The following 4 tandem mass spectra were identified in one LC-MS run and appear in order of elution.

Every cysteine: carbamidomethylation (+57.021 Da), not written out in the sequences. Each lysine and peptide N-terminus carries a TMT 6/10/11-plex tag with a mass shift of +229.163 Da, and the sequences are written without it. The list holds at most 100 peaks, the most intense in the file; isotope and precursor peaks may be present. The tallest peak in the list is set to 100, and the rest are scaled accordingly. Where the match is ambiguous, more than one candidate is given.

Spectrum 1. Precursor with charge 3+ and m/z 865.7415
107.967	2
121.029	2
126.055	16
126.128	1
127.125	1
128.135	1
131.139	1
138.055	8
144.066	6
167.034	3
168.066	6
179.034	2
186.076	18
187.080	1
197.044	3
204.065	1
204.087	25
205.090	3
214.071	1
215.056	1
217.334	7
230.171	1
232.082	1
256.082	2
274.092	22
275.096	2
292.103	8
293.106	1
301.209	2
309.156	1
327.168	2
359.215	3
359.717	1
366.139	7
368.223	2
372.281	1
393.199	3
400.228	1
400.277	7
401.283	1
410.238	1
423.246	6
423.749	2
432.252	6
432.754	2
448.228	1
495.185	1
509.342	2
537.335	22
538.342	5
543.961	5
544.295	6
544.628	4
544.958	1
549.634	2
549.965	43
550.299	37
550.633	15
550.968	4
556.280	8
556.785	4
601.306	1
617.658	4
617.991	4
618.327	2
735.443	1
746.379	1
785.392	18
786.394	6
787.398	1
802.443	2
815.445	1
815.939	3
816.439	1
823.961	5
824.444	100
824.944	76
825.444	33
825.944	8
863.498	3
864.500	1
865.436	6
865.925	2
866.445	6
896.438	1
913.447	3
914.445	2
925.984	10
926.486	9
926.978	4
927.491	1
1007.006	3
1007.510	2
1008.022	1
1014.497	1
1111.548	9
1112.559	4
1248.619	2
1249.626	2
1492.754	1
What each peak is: y4 400.228, y6 601.306, y8 785.392, y8^2 393.199, y9 913.447, y10 1014.497, y11 1111.548, y11^2 556.280, y12 1248.619, b1 301.209, b2 400.277, b3 537.335, b5^2 368.223, b6 863.498, b6^2 432.252, y9-H2O^2 448.228, b5-H2O^2 359.215, b6-H2O^2 423.246, a2 372.281, a3 509.342, HexNAc fragment 138.055, HexNAc fragment 144.066, HexNAc-2H2O 168.066, HexNAc-H2O 186.076, HexNAc 204.087, NeuAc-H2O 274.092, NeuAc 292.103, HexHexNAc 366.139, Y0^3 549.965, Y1^3 617.658, Y0^2 824.444, Y1^2 925.984, internal-PTQ-H2O 309.156, internal-PTQ 327.168, intact tag 230.171, reporter 126.128, reporter 127.125, reporter 128.135, reporter 131.139, HexNAc-H2O 13C 187.080, HexNAc 13C 205.090, NeuAc-H2O 13C 275.096, NeuAc 13C 293.106, b5-H2O^2 13C 359.717, b2 13C 401.283, b6-H2O^2 13C 423.749, b6^2 13C 432.754, b3 13C 538.342, Y0^3 13C 550.299, Y0^3 13C2 550.633, Y0^3 13C3 550.968, y11^2 13C 556.785, Y1^3 13C 617.991, Y1^3 13C2 618.327, y8 13C 786.394, y8 13C2 787.398, Y0^2 13C 824.944, Y0^2 13C2 825.444, Y0^2 13C3 825.944, b6 13C 864.500, y9 13C 914.445, Y1^2 13C 926.486, y11 13C 1112.559, y12 13C 1249.626
Potential peptides:
1. AVHPTQPSSNPAGR plus O-linked sugar of composition HexNAc1Hex1NeuAc2 (+947.323 Da), site not determined 90%

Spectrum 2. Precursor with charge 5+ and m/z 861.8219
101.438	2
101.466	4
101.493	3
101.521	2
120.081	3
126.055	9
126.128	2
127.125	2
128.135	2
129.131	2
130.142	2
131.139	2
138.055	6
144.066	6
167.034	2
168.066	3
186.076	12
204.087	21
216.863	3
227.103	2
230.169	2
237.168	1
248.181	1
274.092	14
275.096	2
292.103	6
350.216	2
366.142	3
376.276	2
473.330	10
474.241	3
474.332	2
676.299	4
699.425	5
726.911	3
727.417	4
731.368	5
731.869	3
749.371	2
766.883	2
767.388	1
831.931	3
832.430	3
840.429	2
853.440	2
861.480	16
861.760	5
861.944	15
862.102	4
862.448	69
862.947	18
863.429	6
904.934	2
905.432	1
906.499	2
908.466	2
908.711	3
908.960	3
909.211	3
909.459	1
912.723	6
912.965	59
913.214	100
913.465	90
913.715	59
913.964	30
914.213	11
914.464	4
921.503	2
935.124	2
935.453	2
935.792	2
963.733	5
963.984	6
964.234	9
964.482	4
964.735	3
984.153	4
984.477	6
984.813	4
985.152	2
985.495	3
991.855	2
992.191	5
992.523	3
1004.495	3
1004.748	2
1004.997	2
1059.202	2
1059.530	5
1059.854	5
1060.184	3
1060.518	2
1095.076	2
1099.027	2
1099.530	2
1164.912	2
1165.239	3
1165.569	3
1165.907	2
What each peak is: y1 376.276, y2 473.330, y2^2 237.168, y4 699.425, y4^2 350.216, y11^2 726.911, y23^3 991.855, y25^3 1059.202, b2 474.241, b4 676.299, b9^2 731.368, b10^2 766.883, b12^2 904.934, b16^2 1099.027, b22^3 935.124, b23^3 984.153, HexNAc fragment 138.055, HexNAc fragment 144.066, HexNAc-2H2O 168.066, HexNAc-H2O 186.076, HexNAc 204.087, NeuAc-H2O 274.092, NeuAc 292.103, HexHexNAc 366.142, Y0^4 912.965, Y1^4 963.733, internal-PE 227.103, imm(F) 120.081, intact tag 230.169, reporter 126.128, reporter 127.125, reporter 128.135, reporter 129.131, reporter 130.142, reporter 131.139, NeuAc-H2O 13C 275.096, y2 13C 474.332, y11^2 13C 727.417, b9^2 13C 731.869, b10^2 13C 767.388, b12^2 13C 905.432, Y0^4 13C 913.214, Y0^4 13C2 913.465, Y0^4 13C3 913.715, b22^3 13C 935.453, b22^3 13C2 935.792, Y1^4 13C 963.984, Y1^4 13C2 964.234, Y1^4 13C3 964.482, y23^3 13C 992.191, y23^3 13C2 992.523, y25^3 13C 1059.530, b16^2 13C 1099.530
Potential peptides:
1. EDSDKGQQDAFEGTTEGPRPQAFPEPK, carrying O-linked sugar of composition HexNAc1Hex1NeuAc1 (+656.228 Da) at an undetermined site 90%

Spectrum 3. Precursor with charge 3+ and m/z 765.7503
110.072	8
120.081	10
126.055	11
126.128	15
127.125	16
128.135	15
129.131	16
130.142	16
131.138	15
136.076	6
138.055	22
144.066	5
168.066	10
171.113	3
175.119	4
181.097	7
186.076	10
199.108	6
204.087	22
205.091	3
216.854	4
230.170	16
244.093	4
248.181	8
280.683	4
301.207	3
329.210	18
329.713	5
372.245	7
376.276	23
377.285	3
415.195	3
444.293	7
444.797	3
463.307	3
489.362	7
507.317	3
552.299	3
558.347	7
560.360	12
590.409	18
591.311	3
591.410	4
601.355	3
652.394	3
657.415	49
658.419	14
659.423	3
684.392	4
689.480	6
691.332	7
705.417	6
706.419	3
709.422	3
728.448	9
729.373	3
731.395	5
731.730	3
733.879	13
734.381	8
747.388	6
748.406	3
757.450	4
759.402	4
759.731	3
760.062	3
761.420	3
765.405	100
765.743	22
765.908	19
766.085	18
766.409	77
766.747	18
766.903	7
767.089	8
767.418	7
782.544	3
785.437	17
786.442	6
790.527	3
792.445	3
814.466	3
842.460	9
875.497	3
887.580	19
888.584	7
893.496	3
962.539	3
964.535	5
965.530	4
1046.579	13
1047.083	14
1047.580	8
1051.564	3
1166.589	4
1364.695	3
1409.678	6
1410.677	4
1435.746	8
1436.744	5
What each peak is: y1 376.276, y2 463.307, y3 560.360, y3^2 280.683, y4 657.415, y4^2 329.210, y5 728.448, y7 962.539, b1 301.207, b2 372.245, b6 684.392, b7 785.437, b12 1364.695, b13 1435.746, HexNAc fragment 138.055, HexNAc fragment 144.066, HexNAc-2H2O 168.066, HexNAc-H2O 186.076, HexNAc 204.087, Y0^2 1046.579, prec^3 765.743, internal-TP-CO 171.113, internal-TP-H2O 181.097, internal-TP 199.108, imm(F) 120.081, intact tag 230.170, reporter 126.128, reporter 127.125, reporter 128.135, reporter 129.131, reporter 130.142, reporter 131.138, HexNAc 13C 205.091, y4^2 13C 329.713, y4 13C 658.419, y4 13C2 659.423, b7 13C 786.442, Y0^2 13C 1047.083, Y0^2 13C2 1047.580, b13 13C 1436.744
Potential peptides:
1. AAPASGTPTFSFAPPSK with O-linked sugar of composition HexNAc1 (+203.079 Da); the site is not settled 90%

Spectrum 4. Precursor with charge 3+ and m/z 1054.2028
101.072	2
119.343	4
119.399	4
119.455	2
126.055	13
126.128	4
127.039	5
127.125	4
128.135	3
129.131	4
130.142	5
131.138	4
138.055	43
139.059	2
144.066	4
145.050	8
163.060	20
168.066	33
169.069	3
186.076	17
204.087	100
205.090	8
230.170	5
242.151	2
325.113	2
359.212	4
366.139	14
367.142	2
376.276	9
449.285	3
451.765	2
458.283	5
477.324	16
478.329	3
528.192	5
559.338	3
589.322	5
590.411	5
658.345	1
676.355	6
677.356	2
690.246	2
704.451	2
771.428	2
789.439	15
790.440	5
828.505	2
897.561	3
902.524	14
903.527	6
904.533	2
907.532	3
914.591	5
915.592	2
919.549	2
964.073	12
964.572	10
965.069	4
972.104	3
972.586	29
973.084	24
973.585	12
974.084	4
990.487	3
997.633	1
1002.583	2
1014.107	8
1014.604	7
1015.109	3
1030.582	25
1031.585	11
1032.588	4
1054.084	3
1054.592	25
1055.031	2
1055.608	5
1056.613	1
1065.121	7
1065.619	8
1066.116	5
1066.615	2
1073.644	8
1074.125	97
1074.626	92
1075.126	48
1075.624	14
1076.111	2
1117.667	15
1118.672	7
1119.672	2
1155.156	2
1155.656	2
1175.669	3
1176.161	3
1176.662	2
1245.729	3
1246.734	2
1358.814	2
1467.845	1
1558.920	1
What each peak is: y1 376.276, y2 477.324, y3 590.411, y4 704.451, y6 914.591, b1 359.212, b2 458.283, b3 589.322, b4 676.355, b5 789.439, b6 902.524, b7 1030.582, b11 1467.845, y6-NH3 897.561, y6-NH3^2 449.285, b4-H2O 658.345, b5-H2O 771.428, a7 1002.583, HexNAc fragment 138.055, HexNAc fragment 144.066, HexNAc-2H2O 168.066, HexNAc-H2O 186.076, HexNAc 204.087, HexHexNAc 366.139, Hex2HexNAc 528.192, Y0^2 972.586, Y1^2 1074.125, Y2^2 1175.669, internal-LQ 242.151, imm(Q) 101.072, intact tag 230.170, reporter 126.128, reporter 127.125, reporter 128.135, reporter 129.131, reporter 130.142, reporter 131.138, HexNAc fragment 13C 139.059, HexNAc-2H2O 13C 169.069, HexNAc 13C 205.090, HexHexNAc 13C 367.142, y2 13C 478.329, b4 13C 677.356, b5 13C 790.440, b6 13C 903.527, b6 13C2 904.533, y6 13C 915.592, Y0^2 13C 973.084, Y0^2 13C2 973.585, Y0^2 13C3 974.084, b7 13C 1031.585, b7 13C2 1032.588, Y1^2 13C 1074.626, Y1^2 13C2 1075.126, Y1^2 13C3 1075.624, Y2^2 13C 1176.161, Y2^2 13C2 1176.662
Potential peptides:
1. EVMSLLQPLN[Glycan:HexNAc2Hex5]ITK 90%

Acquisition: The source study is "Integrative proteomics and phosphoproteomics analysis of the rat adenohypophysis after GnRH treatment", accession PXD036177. The analysed material came from Rattus norvegicus. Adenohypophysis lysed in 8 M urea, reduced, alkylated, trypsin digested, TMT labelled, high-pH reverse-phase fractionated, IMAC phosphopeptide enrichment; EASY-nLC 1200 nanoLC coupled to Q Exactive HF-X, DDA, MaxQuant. Recorded for this sample: material: adenohypophysis; multiplexed conditions: negative control and GnRH (gonadorelin) treated. The proteins underwent trypsin digestion. Peptides were fragmented with HCD.